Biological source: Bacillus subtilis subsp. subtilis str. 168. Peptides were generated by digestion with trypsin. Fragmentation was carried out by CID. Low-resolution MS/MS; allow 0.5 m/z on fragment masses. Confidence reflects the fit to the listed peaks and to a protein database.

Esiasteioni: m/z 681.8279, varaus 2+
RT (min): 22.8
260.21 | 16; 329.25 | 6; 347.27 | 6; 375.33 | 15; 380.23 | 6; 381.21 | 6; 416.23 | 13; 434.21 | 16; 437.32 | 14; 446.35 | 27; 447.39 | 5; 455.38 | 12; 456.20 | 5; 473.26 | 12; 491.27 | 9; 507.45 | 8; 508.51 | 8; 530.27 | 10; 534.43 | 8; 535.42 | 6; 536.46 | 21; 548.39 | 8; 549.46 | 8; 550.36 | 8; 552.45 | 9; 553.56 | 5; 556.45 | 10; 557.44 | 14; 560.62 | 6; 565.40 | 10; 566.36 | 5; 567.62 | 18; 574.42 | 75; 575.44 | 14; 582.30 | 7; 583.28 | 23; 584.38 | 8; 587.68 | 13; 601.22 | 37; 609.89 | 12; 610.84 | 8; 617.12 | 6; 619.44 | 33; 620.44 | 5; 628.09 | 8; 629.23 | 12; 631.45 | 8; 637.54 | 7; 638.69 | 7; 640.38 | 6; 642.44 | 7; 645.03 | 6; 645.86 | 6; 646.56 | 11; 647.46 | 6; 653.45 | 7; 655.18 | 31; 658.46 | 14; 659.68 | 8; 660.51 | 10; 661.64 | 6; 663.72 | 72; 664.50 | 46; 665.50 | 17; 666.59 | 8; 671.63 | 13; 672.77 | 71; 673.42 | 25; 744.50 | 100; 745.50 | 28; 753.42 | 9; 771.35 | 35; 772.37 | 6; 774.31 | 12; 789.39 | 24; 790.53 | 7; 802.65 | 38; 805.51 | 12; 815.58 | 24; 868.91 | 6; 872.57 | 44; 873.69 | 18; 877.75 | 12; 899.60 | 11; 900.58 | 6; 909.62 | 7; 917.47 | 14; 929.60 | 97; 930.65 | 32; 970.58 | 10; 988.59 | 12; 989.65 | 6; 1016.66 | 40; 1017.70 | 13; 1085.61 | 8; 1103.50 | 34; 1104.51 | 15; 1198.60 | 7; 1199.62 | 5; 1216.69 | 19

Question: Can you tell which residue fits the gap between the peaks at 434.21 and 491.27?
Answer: It works out to 57.06, which fits glycine (G) (residue mass 57.02).

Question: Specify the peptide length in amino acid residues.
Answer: Length: 15 residues.

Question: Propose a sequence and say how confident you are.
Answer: GSDSSGGAGIQADLK
Est. probability: 99%
Other candidates: n/a

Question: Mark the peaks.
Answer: 744.50 y_7, 929.60 y_10, 574.42 y_5, 672.77 p-H2O²⁺, 872.57 y_9, 1016.66 y_11, 771.35 b_10-H2O, 1103.50 b_13, 619.44 b_8, 930.65 y_10 iso1, 745.50 y_7 iso1, 446.35 y_4, 815.58 y_8, 789.39 b_10, 1216.69 b_14, 873.69 y_9 iso1, 260.21 b_3 or y_2, 434.21 b_5, 1104.51 b_13 iso1, 375.33 y_3, 917.47 b_11, 575.44 y_5 iso1, 1017.70 y_11 iso1, 416.23 b_5-H2O, 988.59 b_12, 609.89 y_13²⁺, 473.26 b_6-H2O, 530.27 b_7-H2O, 970.58 b_12-H2O, 552.45 y_12²⁺, 491.27 b_6, 548.39 b_7, 653.45 y_14²⁺, 1198.60 b_14-H2O, 790.53 b_10 iso1, 989.65 b_12 iso1, 329.25 b_4-H2O, 772.37 b_10-H2O iso1, 347.27 b_4, 620.44 b_8 iso1, 447.39 y_4 iso1